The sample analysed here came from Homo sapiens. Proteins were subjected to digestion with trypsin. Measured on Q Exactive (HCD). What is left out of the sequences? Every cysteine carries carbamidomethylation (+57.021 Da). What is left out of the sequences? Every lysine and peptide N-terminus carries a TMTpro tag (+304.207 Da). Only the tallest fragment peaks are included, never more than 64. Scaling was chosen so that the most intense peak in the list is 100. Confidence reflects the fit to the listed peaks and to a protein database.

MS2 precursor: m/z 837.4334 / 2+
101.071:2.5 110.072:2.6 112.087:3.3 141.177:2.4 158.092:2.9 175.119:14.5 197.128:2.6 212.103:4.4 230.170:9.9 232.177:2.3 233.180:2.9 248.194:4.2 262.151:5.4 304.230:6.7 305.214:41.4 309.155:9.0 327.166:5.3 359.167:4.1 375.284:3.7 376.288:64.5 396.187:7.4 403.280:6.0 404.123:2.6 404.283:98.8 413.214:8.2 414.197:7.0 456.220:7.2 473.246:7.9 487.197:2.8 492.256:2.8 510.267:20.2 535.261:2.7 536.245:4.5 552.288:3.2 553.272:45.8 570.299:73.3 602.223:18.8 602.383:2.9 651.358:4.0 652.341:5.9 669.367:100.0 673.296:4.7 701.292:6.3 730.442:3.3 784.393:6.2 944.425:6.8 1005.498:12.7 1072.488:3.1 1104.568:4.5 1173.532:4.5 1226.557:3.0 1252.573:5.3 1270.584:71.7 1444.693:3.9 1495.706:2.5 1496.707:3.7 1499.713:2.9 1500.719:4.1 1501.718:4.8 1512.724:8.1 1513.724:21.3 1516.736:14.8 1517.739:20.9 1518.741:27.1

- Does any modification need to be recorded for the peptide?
  No, nothing to report.

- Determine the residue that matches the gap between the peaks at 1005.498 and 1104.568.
  The residue mass of valine (V) is 99.068, which matches the gap of 99.070.

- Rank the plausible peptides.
  VPTQCDVPPNSR [99%]

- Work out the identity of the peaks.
  101.071: imm(Q)
112.087: imm(R-17)
158.092: y1-17
175.119: y1
197.128: int(VP)
212.103: int(PN)
262.151: y2
305.214: intact tag
309.155: int(PPN)
327.166: int(PTQ)
359.167: y3-17
376.288: a1
396.187: int(PPNS)
404.123: int(QCD)
404.283: b1
456.220: y4-17
473.246: y4
487.197: int(PTQC)
552.288: y5-18
553.272: y5-17
570.299: y5
602.223: int(PTQCD)
602.383: b3
651.358: y6-18
652.341: y6-17
669.367: y6
701.292: int(PTQCDV)
730.442: b4
784.393: y7
944.425: y8
1005.498: b6
1072.488: y9
1104.568: b7
1173.532: y10
1252.573: y11-18
1270.584: y11

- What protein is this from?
  Lysosomal alpha-glucosidase (GAA, P10253), residues 78 to 89.